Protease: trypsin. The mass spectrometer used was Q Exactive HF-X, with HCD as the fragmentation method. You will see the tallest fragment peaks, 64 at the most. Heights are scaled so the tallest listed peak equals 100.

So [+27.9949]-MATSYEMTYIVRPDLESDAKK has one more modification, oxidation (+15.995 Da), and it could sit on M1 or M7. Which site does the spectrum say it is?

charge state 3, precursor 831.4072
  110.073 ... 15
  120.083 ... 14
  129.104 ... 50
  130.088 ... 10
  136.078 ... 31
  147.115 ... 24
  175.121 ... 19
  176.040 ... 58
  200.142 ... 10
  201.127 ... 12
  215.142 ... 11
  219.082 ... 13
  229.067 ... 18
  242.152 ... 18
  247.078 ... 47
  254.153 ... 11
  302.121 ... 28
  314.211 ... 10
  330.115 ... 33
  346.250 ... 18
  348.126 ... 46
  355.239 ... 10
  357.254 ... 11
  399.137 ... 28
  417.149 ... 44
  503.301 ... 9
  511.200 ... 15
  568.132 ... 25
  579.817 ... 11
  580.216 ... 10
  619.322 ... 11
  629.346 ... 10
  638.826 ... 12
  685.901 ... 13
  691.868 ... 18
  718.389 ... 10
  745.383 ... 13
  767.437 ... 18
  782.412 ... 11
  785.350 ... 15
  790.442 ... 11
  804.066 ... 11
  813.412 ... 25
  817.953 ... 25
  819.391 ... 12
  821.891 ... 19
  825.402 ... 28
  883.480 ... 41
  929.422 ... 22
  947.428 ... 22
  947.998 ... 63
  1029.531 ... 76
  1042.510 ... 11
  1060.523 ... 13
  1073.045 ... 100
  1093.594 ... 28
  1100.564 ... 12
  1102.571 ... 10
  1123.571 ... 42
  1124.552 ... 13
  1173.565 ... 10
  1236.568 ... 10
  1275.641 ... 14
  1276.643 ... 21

Looking at y16++ at 947.998, y17++ at 1029.531 and y18++ at 1073.045, the match is with M1, not with M7. The site of modification is M1; the peptide is [+27.9949]-M[+15.9949]ATSYEMTYIVRPDLESDAKK.

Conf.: 90%
Fragment annotation: 129.104 -> y1-H2O+, 130.088 -> y1-NH3+, 136.078 -> imm(Y), 147.115 -> y1+, 176.040 -> b1+, 200.142 -> int. AK, 219.082 -> a2+, 229.067 -> b2-H2O+, 247.078 -> b2+, 330.115 -> b3-H2O+, 346.250 -> y3+, 348.126 -> b3+, 417.149 -> b4-H2O+, 579.817 -> y10++, 580.216 -> b5-H2O+, 629.346 -> y11++, 685.901 -> y12++, 790.442 -> y7+, 817.953 -> y14++, 825.402 -> precursor-H2O+++, 883.480 -> y15++, 947.998 -> y16++, 1029.531 -> y17++, 1073.045 -> y18++, 1123.571 -> y19++